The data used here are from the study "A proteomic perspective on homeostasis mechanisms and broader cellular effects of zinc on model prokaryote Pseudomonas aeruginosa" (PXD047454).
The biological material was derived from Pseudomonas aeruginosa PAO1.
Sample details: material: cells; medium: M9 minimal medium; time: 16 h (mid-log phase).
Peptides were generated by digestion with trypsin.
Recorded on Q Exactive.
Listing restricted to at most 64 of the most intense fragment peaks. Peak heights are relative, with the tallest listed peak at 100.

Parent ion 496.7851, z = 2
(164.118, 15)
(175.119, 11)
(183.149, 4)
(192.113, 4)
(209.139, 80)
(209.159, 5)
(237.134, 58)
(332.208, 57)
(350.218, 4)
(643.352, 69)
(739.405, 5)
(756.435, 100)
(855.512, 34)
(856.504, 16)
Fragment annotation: 175.12 y1; 643.35 y6; 756.44 y7; 855.51 y8; 237.13 b2; 350.22 b3; 739.41 y7-NH3; 332.21 b3-H2O; 209.14 a2
ID: HVLPVNGTR
Chance of being right: 99%
Theoretical neutral mass: 991.5563 Da
Mass error: -0.7 ppm
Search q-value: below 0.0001
Protein's organism: Pseudomonas aeruginosa
Neutral mass: 991.556 Da
Order taken from the database: P4-T8